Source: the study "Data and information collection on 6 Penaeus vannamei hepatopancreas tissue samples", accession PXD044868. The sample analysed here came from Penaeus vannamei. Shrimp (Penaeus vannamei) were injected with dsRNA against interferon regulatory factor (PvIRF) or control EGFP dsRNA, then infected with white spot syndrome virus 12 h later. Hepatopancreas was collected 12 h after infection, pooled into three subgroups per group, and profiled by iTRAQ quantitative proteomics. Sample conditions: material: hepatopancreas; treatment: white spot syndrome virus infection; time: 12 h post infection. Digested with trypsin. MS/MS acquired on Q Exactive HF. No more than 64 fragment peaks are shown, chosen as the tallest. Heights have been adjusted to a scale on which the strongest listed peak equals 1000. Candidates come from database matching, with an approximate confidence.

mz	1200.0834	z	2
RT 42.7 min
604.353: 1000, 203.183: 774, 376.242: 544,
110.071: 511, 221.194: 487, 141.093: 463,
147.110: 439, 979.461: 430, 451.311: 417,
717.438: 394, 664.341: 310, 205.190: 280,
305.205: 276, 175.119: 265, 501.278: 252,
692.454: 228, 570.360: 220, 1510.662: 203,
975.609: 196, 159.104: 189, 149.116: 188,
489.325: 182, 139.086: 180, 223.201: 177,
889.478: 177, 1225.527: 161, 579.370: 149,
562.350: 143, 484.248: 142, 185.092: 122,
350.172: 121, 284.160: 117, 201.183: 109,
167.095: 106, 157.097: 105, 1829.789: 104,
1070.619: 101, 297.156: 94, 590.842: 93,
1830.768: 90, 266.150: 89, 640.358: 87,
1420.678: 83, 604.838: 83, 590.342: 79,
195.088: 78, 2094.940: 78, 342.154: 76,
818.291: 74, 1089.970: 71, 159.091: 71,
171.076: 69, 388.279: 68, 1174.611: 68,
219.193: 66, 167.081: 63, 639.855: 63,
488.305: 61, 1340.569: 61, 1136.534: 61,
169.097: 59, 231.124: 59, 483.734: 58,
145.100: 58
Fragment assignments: imm(H) (110.071) | y7+ (979.461) | y5+ (664.341) | y1+ (175.119) | y4+ (501.278) | b2+ (570.360) | y12+ (1510.662) | b5+ (889.478) | y9+ (1225.527) | y4-NH3+ (484.248) | y15+ (1829.789) | b10+ (1420.678) | int(HGF) (342.154) | imm(W) (159.091) | b8+ (1174.611) | y10+ (1340.569)
Top hit: K(+304.21)HGFDGLDMDWEYPTQR
Confidence in the match: 40%
Could also be: (+304.21)-KHGFDGLDMDWEYPTQR (30%); HK(+304.21)GFDGLDMDWEYPTQR (10%)